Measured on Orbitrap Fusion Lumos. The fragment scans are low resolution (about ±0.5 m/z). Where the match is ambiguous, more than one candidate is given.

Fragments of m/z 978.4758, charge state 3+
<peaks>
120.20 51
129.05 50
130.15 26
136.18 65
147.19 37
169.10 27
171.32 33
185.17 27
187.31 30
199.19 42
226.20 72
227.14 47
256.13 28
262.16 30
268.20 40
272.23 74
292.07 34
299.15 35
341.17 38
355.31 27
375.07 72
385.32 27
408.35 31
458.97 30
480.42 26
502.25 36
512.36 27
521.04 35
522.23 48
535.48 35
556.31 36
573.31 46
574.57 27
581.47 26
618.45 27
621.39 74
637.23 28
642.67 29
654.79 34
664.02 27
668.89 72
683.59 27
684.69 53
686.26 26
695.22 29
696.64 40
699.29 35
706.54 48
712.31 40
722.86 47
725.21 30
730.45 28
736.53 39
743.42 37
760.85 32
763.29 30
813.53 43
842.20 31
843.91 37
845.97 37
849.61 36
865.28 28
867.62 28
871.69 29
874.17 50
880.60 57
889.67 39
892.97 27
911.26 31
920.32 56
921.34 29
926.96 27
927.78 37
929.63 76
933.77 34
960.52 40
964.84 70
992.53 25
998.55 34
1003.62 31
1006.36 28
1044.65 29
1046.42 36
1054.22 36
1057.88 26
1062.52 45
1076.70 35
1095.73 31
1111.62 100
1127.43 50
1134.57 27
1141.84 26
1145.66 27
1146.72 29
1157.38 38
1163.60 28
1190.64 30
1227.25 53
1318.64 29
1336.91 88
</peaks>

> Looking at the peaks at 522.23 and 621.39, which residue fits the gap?
With a residue mass of 99.07, valine (V) matches the gap of 99.16.

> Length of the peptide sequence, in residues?
Residues: 28.

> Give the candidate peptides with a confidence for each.
LSAS[+79.9663]PPGRPAPVDGGASPQFDLDVFISR
Reliability: 85%
Runners-up: LS[+79.9663]ASPPGRPAPVDGGASPQFDLDVFISR, probability 10%

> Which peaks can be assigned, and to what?
120.20 -> imm. F; 262.16 -> y2; 272.23 -> b3; 375.07 -> y3 or b8-H3PO4(2+); 458.97 -> b10-H3PO4(2+); 522.23 -> y4; 556.31 -> b11(2+) or y9(2+); 621.39 -> y5; 736.53 -> y6; 849.61 -> y7; 960.52 -> y18(2+); 1044.65 -> y20(2+); 1111.62 -> y9 or b11; 1157.38 -> b23(2+); 1318.64 -> y11-H2O or y26-H3PO4(2+); 1336.91 -> b26(2+) or y11

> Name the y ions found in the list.
y2, y4, y5, y6, y7, y18 and y20.

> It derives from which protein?
Mitogen-activated protein kinase 4 (MAPK4, P31152), residues 518 to 545.

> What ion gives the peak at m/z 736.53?
mz=736.53; ion=y6; description=the last 6 residues (DVFISR), charge 1+